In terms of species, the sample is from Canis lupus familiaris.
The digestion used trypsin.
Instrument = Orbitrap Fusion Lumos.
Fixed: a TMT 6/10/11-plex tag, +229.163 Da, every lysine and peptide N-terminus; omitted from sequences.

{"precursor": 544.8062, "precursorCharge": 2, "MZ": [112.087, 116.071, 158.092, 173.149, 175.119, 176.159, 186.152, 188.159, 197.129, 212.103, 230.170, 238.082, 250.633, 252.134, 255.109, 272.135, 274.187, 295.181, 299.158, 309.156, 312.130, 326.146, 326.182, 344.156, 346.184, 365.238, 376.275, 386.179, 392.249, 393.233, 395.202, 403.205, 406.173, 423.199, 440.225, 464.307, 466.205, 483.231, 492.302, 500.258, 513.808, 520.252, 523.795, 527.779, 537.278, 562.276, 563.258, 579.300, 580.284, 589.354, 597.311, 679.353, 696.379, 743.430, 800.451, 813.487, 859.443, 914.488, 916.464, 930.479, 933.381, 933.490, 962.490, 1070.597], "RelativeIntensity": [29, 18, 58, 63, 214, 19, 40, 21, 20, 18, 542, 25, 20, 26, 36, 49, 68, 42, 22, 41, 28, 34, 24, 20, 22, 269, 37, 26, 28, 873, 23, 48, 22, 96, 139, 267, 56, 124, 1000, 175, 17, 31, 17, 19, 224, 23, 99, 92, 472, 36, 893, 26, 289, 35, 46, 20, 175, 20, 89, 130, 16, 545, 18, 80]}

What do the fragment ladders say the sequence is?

The precursor at m/z 544.8062, charge 2+, has a neutral mass of 1087.598 Da.

y fragments, read from the C-terminus, starting with one water and one proton (19.018):
y1 175.119: +156.101 = R
y3 346.184: +171.065 = a gap that fits G + N (order open)
y4 403.205: +57.021 = G
y5 500.258: +97.053 = P
y6 597.311: +97.053 = P
y7 696.379: +99.068 = V
Whole peptide (MH+) minus the last y ion: 392.23 = Y with the terminal +229.16

b series, N-terminal end first, starting from the mass of a proton (1.007):
b1 393.233: +392.226 = Y with the terminal +229.16
b2 492.302: +99.069 = V
b3 589.354: +97.052 = P
b5 743.430: +154.076 = a gap that fits G + P (order open)
b6 800.451: +57.021 = G
b7 914.488: +114.037 = N
Gap from the last b ion to MH+ - H2O: 156.11 = R

Match = YVPPGGNR, mass (calc.) = 1087.598 Da.

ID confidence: very high
Fragment assignments: b2 (492.302) | y6 (597.311) | b1 (393.233) | whole tag (230.170) | y6-NH3 (580.284) | y7 (696.379) | a1 (365.238) | a2 (464.307) | y1 (175.119) | y5 (500.258) | y5-NH3 (483.231) | int(PPGGN) (423.199) | y1-NH3 (158.092) | y2-NH3 (272.135) | y4 (403.205) | b6 (800.451) | int(PPGG) (309.156) | b3 (589.354) | b5 (743.430) | int(PGGN) (326.146) | imm(R-NH3) (112.087) | int(PPG) (252.134) | y7-NH3 (679.353) | y4-NH3 (386.179) | y6++ (299.158) | y3 (346.184) | y5++ (250.633) | int(VP) (197.129) | b7 (914.488) | int(PGG) (212.103)